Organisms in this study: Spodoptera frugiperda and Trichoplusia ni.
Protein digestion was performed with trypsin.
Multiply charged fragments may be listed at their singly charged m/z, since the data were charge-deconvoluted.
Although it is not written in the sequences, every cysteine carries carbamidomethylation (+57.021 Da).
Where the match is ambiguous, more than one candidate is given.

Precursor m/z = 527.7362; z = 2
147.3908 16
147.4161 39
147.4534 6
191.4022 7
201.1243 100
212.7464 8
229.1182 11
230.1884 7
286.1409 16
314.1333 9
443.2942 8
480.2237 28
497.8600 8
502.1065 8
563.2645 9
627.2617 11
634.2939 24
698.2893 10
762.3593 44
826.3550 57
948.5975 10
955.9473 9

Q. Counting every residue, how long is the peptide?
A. It has 10 residues.

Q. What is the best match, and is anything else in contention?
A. DIGAAM[Oxidation]GTM[Oxidation]R
Chance of being right: 99%

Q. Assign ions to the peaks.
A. 480.2237 -> y4, 627.2617 -> y5, 314.1333 -> y5^2, 826.3550 -> y8, 229.1182 -> b2, 286.1409 -> b3, 563.2645 -> y5-CH4SO, 634.2939 -> y6-CH4SO, 762.3593 -> y8-CH4SO, 201.1243 -> a2